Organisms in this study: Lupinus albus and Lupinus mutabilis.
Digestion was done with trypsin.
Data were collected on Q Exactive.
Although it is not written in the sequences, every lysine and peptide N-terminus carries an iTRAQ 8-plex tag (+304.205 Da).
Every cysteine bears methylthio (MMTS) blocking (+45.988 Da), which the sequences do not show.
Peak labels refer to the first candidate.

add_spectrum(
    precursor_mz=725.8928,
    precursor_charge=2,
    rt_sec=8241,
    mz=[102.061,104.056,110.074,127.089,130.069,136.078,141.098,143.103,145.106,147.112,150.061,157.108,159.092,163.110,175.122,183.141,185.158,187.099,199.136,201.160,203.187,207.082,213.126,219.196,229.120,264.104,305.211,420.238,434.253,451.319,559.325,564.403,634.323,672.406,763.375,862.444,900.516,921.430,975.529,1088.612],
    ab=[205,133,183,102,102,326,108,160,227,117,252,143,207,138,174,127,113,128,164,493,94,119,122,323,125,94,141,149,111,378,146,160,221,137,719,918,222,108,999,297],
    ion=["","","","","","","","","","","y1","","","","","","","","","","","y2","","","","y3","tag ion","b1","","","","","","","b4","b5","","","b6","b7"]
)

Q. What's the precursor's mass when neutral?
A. With 1.00728 as the proton mass, (m/z − 1.00728) × 2 = 1449.771 Da.

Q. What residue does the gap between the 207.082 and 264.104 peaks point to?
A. A difference of 57.022 is observed; it matches glycine (G), residue mass 57.021.

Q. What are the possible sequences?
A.
  DVDEVLLVGGM (confidence 99%)

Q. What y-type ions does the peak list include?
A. y1, y2 and y3.

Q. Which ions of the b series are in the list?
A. b1, b4, b5, b6 and b7.

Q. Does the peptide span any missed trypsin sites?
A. No, none.

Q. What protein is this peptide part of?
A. Heat shock 70 kDa protein, mitochondrial (Lalb_Chr18g0060311, A0A6A4NS75, Lupinus albus), residues 378 to 388 (not unique: other genes encoding it, 3).